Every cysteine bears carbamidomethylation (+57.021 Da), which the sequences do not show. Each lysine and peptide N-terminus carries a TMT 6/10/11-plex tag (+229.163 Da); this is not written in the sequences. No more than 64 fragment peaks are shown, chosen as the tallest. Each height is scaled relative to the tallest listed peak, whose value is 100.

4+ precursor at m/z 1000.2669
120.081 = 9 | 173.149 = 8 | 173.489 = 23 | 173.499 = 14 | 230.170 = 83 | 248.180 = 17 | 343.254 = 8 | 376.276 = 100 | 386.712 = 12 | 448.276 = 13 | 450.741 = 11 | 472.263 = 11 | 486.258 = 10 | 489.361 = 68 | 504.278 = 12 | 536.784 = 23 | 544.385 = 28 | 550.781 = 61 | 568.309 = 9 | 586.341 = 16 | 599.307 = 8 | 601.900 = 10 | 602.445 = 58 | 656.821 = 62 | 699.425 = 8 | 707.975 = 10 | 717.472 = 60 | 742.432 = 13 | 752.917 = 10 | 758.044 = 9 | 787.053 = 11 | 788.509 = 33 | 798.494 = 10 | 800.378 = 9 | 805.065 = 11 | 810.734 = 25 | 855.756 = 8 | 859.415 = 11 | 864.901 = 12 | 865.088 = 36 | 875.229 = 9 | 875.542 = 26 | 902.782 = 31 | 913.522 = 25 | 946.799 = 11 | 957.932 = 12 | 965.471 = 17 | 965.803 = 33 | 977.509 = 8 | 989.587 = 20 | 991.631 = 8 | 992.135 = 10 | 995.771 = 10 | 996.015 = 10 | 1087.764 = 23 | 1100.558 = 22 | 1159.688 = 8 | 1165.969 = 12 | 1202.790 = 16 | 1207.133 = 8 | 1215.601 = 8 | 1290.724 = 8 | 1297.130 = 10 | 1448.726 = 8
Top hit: QREEQAEPDGTEDADKSAYLM(ox)GLNSADLLK
Probability: 90%
Alternatives: none found
Formula: C161[13C]12H280N41[15N]3O61S | Monoisotopic mass: 3997.0195 Da | Matched intensity: 52% | Bond coverage: 15 of 29
Peak labels: intact tag (230.17), y1 (376.28), b4++ (386.71), b5++ (450.74), b6++ (486.26), y2 (489.36), b7++ (550.78), b8++ (599.31), y3 (602.45), b9++ (656.82), y4 (717.47), y5 (788.51), b12++ (800.38), y6 (875.54), y7 (989.59), p-H2O++++ (995.77), p-NH3++++ (996.02), b7 (1100.56), y9 (1159.69)

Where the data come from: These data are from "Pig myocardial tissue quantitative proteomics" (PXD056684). The sample comes from Sus scrofa domesticus. Proteins were proteolysed with trypsin. Instrument: Orbitrap Fusion (fragmentation by HCD).